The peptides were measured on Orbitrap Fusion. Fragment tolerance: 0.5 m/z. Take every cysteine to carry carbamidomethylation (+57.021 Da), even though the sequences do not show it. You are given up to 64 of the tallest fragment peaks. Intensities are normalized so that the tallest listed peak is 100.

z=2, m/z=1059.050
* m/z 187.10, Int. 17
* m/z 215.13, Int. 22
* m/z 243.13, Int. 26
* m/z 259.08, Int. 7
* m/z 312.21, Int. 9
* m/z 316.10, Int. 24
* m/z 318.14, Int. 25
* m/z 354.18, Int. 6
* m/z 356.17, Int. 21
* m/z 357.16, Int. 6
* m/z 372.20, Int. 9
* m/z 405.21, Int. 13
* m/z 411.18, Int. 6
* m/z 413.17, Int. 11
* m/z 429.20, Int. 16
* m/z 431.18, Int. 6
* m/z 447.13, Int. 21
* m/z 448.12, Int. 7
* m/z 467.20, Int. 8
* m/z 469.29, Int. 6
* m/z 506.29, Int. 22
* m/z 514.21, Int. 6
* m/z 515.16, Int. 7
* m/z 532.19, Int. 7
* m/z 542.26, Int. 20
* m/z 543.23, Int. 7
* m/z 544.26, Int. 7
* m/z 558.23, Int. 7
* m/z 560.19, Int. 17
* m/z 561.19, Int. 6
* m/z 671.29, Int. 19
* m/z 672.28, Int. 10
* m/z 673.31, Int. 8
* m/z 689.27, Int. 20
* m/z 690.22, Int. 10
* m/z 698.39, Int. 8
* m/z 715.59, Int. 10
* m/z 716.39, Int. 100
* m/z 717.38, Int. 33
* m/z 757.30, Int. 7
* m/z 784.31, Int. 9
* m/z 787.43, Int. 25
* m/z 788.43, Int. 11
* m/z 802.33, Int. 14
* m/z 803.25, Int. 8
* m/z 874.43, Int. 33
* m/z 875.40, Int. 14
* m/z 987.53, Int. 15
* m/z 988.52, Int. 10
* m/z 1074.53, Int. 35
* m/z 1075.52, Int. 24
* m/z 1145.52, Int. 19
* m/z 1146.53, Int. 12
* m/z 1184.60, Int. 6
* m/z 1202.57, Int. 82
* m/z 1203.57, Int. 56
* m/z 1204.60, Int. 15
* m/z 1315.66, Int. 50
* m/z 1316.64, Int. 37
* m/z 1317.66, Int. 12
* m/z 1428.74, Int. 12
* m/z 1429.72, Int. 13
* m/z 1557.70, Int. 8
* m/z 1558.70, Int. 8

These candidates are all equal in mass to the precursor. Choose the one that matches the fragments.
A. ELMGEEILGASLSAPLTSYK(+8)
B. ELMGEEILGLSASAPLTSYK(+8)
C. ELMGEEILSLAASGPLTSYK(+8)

Best fit: A
The number of matched b and y ions is 18 for A, 16 for B and 14 for C.

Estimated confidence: 99%
Fragment matches:
ion	m/z
a2	215.13
b2	243.13
y2	318.14
b3-H2O	356.17
b3-H2O M+1	357.16
y3	405.21
b4-H2O	413.17
b4	431.18
y4	506.29
a5	532.19
b5-H2O	542.26
b5-H2O M+1	543.23
b5	560.19
b5 M+1	561.19
b6-H2O	671.29
b6-H2O M+1	672.28
b6	689.27
b6 M+1	690.22
y6-H2O	698.39
y6	716.39
y6 M+1	717.38
b7-H2O	784.31
y7	787.43
y7 M+1	788.43
b7	802.33
b7 M+1	803.25
y8	874.43
y8 M+1	875.40
y9	987.53
y9 M+1	988.52
y10	1074.53
y10 M+1	1075.52
y11	1145.52
y11 M+1	1146.53
y12-H2O	1184.60
y12	1202.57
y12 M+1	1203.57
y13	1315.66
y13 M+1	1316.64
y14	1428.74
y14 M+1	1429.72
y15	1557.70
y15 M+1	1558.70